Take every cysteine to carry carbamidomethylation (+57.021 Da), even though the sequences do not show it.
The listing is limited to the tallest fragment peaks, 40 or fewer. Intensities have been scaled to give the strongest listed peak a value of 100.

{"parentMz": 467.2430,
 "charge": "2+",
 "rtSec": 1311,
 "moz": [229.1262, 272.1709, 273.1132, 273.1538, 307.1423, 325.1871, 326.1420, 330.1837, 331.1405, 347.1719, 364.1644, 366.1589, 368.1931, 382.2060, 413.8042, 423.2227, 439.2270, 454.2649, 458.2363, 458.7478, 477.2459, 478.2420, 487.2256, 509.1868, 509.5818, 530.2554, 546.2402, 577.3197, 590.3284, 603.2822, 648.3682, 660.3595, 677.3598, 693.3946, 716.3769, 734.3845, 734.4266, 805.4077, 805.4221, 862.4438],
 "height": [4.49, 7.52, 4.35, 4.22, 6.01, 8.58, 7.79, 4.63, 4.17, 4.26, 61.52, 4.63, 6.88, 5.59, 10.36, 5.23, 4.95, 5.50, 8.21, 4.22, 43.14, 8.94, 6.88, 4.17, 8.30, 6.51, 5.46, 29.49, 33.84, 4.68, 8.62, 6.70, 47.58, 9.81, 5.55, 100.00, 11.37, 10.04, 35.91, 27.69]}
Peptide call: AGAGSLIGCK (prob. 99%)
Formula: C38H68N12O13S
Calculated monoisotopic mass: 932.4750 Da
Precursor error: -3.8 ppm
Matched intensity: 67%
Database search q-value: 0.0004
Protein's organism: Caulobacter vibrioides
Measured neutral mass: 932.471 Da
Order not fixed by the main ion series: C9-K10
Interpreted peaks: 307.14: y2, 326.14: b5-H2O, 330.18: y6-H2O(2+), 331.14: internal-IGC, 364.16: y3, 439.23: b6-H2O, 458.24: p-H2O(2+), 477.25: y4, 590.33: y5, 677.36: y6, 716.38: y7-H2O, 734.38: y7, 805.42: y8, 862.44: y9

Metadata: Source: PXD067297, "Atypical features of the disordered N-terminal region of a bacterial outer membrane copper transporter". Sample organism: Caulobacter vibrioides NA1000. Sample conditions: strain: NA1000; medium: PYE. Enzymatic digestion was performed using trypsin. What were the spectra measured on? timsTOF Pro.